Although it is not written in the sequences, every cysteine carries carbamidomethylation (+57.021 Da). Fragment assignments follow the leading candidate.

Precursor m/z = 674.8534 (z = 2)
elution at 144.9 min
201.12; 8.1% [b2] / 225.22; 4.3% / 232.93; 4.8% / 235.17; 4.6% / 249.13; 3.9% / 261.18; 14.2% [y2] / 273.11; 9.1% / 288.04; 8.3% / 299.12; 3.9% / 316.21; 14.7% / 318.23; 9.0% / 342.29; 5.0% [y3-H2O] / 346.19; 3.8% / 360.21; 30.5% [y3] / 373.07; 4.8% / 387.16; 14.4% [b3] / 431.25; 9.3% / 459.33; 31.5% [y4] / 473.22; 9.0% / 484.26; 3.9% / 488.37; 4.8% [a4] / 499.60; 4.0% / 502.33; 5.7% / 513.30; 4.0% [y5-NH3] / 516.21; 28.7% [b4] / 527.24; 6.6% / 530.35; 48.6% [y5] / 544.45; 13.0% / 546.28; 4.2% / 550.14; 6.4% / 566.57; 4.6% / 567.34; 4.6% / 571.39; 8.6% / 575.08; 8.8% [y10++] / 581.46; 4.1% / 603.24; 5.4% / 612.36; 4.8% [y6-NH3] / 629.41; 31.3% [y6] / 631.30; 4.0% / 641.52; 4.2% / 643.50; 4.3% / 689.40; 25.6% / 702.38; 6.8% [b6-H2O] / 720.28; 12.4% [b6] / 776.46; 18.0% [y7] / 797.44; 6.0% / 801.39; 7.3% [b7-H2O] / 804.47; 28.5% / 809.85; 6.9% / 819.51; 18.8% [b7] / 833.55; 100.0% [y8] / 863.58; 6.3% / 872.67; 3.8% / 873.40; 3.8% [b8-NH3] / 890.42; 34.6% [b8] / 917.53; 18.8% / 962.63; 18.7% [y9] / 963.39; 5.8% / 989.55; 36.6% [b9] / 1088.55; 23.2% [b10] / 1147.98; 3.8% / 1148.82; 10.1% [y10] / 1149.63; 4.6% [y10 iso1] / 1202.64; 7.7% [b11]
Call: AEWEGFVAVVNK, probability 99%
PTMs: none
Molecular formula: C63H93N15O18
Calculated monoisotopic mass: 1347.6823 Da
Error: +7.4 ppm
Bonds covered: 10 of 11
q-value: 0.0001
Measured neutral mass: 1347.692 Da

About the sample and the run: Sample from Leishmania donovani. Cleaved with trypsin. The data come from LTQ Orbitrap Velos. MS2 resolution: low (0.5 m/z tolerance).